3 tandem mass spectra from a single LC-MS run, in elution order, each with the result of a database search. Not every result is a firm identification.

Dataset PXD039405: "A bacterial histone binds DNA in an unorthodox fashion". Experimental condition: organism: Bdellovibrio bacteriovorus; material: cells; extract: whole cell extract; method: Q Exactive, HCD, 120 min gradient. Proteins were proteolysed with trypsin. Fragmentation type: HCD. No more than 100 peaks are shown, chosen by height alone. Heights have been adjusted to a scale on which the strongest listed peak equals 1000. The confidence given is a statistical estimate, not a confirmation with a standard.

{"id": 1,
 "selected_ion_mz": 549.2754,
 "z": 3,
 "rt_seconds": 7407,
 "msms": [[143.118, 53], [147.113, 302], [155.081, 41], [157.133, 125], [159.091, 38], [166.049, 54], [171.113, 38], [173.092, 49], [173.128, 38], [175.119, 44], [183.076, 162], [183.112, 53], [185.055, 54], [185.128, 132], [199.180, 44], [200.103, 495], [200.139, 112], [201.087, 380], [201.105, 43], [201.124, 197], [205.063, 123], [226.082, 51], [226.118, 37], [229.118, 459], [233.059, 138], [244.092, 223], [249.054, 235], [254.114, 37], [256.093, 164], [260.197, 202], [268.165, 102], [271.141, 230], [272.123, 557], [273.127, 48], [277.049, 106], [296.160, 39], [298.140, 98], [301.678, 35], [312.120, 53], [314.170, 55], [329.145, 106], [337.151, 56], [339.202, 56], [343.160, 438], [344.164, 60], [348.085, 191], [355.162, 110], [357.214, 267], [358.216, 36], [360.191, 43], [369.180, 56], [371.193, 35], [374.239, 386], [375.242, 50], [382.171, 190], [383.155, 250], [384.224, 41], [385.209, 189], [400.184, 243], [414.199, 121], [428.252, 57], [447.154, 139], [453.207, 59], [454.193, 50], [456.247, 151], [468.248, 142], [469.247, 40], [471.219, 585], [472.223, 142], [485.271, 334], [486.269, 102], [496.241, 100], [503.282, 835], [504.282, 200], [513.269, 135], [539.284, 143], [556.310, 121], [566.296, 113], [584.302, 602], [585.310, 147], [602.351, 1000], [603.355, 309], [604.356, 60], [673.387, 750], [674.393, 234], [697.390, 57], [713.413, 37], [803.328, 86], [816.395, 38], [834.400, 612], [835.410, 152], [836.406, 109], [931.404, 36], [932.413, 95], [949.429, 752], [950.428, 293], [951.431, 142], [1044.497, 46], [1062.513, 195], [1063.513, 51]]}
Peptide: no peptide assigned

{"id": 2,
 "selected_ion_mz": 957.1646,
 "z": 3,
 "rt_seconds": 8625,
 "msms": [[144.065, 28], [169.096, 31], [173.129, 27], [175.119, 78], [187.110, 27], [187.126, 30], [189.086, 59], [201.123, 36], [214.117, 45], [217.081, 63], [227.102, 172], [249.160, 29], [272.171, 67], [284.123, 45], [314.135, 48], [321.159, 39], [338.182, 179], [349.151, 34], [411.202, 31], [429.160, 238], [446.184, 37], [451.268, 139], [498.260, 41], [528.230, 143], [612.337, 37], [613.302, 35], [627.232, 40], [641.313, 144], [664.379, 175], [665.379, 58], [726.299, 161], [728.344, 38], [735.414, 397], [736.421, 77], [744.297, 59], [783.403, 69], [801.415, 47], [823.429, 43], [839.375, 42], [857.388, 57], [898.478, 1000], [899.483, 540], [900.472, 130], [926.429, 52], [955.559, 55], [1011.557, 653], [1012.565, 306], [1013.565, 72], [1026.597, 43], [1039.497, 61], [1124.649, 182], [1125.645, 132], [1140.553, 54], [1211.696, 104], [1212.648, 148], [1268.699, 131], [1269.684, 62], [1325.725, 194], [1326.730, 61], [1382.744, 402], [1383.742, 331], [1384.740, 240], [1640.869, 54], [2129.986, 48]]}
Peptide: DTPESDVLSLTASGLGGGSLIYANVLYR picked at isotope +1
Assignment confidence: very strong
Fragment matches:
898.478  y7
1011.557  y8
899.483  y7 iso1
1382.744  y13
735.414  y6
1383.742  y13 iso1
1012.565  y8 iso1
1384.740  y13 iso2
429.160  PESD internal
1325.725  y12
1124.649  y9
338.182  y2
664.379  y5
227.102  PE internal
726.299  b7-H2O
641.313  PESDVL internal
528.230  PESDV internal
451.268  y3
1125.645  y9 iso1
1268.699  y11
175.119  y1
736.421  y6 iso1
1013.565  y8 iso2
217.081  b2
1326.730  y12 iso1
1039.497  b10-H2O
189.086  a2
665.379  y5 iso1
857.388  b8
314.135  b3
214.117  NV internal
839.375  b8-H2O
321.159  y2-NH3
201.123  LS internal
349.151  YAN internal
173.129  LS-CO internal

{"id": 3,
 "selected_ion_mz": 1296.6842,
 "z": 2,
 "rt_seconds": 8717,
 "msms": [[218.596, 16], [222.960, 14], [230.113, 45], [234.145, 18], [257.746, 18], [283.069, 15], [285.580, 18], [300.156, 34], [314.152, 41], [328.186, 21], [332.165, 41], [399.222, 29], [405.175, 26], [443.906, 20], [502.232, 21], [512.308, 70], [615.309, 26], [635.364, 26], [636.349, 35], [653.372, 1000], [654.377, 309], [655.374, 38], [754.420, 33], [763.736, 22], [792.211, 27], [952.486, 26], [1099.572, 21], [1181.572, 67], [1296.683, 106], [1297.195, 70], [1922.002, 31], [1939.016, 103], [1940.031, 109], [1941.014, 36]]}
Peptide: VDLALLEDTLTLIHEFDPPGVGAR picked at isotope +1
Assignment confidence: strong
Fragment matches:
653.372  y7
654.377  y7 iso1
1940.031  b17 iso1
1939.016  b17
512.308  b5
1181.572  y11
636.349  y7-NH3
300.156  DLA internal
754.420  b7
399.222  b4
952.486  b9-H2O
328.186  b3